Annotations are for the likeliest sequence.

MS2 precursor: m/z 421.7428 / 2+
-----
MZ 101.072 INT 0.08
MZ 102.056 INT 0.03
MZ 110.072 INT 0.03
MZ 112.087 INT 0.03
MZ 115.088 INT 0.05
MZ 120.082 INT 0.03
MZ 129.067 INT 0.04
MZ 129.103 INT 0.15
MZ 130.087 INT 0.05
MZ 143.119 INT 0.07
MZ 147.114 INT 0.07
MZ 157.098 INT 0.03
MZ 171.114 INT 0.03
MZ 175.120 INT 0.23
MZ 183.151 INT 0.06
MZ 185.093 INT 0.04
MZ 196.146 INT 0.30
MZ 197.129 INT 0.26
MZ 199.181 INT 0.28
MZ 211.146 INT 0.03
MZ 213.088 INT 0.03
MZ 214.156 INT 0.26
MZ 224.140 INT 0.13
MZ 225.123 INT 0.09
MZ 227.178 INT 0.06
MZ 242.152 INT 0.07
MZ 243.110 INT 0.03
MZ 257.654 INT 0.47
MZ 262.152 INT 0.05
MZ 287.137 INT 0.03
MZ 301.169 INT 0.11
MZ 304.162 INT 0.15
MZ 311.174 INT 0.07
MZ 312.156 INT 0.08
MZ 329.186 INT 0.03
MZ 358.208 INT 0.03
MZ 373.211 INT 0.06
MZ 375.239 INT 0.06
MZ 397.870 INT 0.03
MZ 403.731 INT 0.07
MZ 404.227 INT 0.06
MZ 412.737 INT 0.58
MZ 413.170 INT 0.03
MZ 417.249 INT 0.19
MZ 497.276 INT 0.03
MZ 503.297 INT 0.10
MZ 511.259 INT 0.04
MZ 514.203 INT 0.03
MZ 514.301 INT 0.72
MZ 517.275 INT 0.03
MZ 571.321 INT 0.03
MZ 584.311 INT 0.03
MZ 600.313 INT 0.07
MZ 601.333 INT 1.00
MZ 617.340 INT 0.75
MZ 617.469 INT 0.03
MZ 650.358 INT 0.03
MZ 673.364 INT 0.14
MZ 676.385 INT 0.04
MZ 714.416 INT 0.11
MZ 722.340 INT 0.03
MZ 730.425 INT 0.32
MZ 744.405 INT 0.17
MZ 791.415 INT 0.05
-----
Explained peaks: 175.120 = y1 +R | 304.162 = y2 +E | 417.249 = y3 +I | 514.301 = y4 +P | 257.654 = y4^2+ | 601.333 = y5 +S | 301.169 = y5^2+ | 714.416 = y6 +L | 242.152 = b2 +QL | 329.186 = b3 +S | 287.137 = y2-NH3 | 497.276 = y4-NH3 | 584.311 = y5-NH3 | 224.140 = b2-H2O | 225.123 = b2-NH3 | 311.174 = b3-H2O | 312.156 = b3-NH3 | 650.358 = b6-H2O | 101.072 = a1 | 214.156 = a2 | 412.737 = precursor-H2O^2+ | 157.098 = SP-CO internal | 183.151 = PI-CO internal | 185.093 = SP internal | 211.146 = PI internal | 102.056 = imm. E | 112.087 = imm. R-NH3
Best candidate: QLSPIER (confidence 99%)
Modifications: none
Elemental formula: C36H63N11O12
Mass error: +6.3 ppm
Share of listed intensity explained: 56%
Bonds covered: 6 of 6
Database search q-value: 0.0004
Order not shown by the fragments: none

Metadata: The sample: material: cells; genotype: wild type; treatment: electron donor: methanol; dose: 20 mM; medium: sulfate basal medium with cobalt and vitamin B12; time: mid-exponential phase. Digestion was done with trypsin. Precursors were fragmented using HCD; instrument: Orbitrap Exploris 480.